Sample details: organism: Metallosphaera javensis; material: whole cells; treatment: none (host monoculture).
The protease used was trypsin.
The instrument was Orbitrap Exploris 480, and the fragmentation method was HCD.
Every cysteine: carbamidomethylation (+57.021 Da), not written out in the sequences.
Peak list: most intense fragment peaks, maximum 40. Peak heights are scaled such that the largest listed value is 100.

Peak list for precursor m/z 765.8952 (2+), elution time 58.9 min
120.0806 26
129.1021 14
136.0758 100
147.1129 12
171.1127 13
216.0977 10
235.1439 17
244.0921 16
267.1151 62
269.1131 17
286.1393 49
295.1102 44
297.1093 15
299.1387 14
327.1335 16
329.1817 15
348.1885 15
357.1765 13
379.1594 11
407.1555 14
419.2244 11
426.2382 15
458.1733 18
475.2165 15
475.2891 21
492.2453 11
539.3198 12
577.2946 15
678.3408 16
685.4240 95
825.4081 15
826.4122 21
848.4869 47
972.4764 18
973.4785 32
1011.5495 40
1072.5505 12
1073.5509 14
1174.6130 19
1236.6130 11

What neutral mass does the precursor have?
1529.776 Da, obtained as 2 × (m/z − 1.00728).

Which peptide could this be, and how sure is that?
#1 IGN[Deamidated]AYYYPLSQLK (confidence 98%)

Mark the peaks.
Y immonium 136.0758; y6 685.4240; b3 286.1393; y7 848.4869; y8 1011.5495; y4 475.2891; y9 1174.6130; b3-NH3 269.1131; internal GN[Deamidated]A 244.0921; internal YY 327.1335; a4 329.1817; y1-H2O 129.1021; internal GN[Deamidated]AY 407.1555; internal YY-CO 299.1387; b2 171.1127; b4 357.1765; internal PLSQL 539.3198; y1 147.1129; internal SQ 216.0977

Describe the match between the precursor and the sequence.
The theoretical value, m/z 765.8956, yields a relative error of -0.5 ppm.